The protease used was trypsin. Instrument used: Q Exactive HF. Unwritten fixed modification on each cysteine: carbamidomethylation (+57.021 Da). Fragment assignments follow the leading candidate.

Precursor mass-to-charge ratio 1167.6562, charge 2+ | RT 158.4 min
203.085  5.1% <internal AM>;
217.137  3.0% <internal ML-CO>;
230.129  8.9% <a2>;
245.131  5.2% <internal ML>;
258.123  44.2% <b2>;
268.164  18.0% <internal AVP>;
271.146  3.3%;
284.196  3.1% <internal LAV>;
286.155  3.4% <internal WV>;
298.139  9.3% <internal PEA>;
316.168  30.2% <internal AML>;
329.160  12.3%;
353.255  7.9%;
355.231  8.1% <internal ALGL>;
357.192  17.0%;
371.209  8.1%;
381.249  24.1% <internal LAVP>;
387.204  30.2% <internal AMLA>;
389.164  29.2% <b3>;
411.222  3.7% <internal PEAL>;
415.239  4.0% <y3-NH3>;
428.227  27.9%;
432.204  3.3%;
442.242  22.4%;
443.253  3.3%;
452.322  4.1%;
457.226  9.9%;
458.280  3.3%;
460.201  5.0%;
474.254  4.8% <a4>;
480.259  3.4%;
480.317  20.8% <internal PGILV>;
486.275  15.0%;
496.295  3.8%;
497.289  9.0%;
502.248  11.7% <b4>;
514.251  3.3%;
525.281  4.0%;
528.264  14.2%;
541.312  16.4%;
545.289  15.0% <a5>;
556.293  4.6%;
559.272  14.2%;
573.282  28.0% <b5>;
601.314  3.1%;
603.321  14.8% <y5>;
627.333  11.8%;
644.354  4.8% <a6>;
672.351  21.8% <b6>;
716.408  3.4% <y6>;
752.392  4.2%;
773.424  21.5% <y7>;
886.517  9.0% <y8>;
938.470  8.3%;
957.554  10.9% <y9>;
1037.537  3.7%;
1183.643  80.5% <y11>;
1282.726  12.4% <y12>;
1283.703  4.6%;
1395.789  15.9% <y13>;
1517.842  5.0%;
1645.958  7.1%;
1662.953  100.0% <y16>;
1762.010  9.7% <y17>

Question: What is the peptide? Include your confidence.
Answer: WAMLAVPGILVPEALGLGNWVK (very strong)

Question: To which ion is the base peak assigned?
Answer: m/z 1662.953, ion y16, the last 16 residues (PGILVPEALGLGNWVK), charge 1+.

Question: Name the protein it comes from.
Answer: Chlorophyll a-b binding protein, chloroplastic (LOC100800350, I1MNM3), residues 95 to 116 (other genes whose proteins hold it: 2).